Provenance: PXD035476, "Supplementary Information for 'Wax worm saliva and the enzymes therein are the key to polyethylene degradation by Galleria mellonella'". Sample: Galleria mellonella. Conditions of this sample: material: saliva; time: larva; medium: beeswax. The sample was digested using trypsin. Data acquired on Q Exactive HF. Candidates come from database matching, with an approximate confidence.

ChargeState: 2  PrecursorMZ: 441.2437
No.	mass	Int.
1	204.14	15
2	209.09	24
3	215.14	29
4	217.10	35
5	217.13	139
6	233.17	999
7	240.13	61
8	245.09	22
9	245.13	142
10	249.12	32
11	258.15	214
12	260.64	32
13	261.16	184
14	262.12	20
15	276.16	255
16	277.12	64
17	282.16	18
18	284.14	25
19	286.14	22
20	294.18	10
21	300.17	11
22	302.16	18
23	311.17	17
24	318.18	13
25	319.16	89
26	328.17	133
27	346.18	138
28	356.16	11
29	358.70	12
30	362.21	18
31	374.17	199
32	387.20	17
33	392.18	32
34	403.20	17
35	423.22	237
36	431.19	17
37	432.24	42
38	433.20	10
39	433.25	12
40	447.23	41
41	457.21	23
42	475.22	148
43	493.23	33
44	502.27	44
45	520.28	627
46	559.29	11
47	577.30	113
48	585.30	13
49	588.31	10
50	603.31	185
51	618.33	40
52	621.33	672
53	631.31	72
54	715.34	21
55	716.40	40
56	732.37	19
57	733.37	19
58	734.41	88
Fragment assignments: 276.16 = y2, 423.22 = y3, 520.28 = y4, 260.64 = y4++, 621.33 = y5, 311.17 = y5++, 734.41 = y6, 261.16 = b2, 362.21 = b3, 258.15 = y2-H2O, 502.27 = y4-H2O, 603.31 = y5-H2O, 302.16 = y5-H2O++, 716.40 = y6-H2O, 358.70 = y6-H2O++, 233.17 = a2, 215.14 = internal IT, 217.13 = internal PF-CO, 245.13 = internal PF, 249.12 = internal FE-CO, 277.12 = internal FE, 328.17 = internal TPF-H2O, 346.18 = internal TPF, 356.16 = internal PFE-H2O, 374.17 = internal PFE, 475.22 = internal TPFE
Candidates, best first:
#1 FITPFEK, near certain
Formula: C44H64N8O11
Calculated mass: 880.4695 Da
Precursor error: +3.8 ppm
Bond coverage: 5 of 6
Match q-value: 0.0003
Taxon: Galleria mellonella
Neutral mass: 880.473 Da
Residues whose order the peaks leave open: E6-K7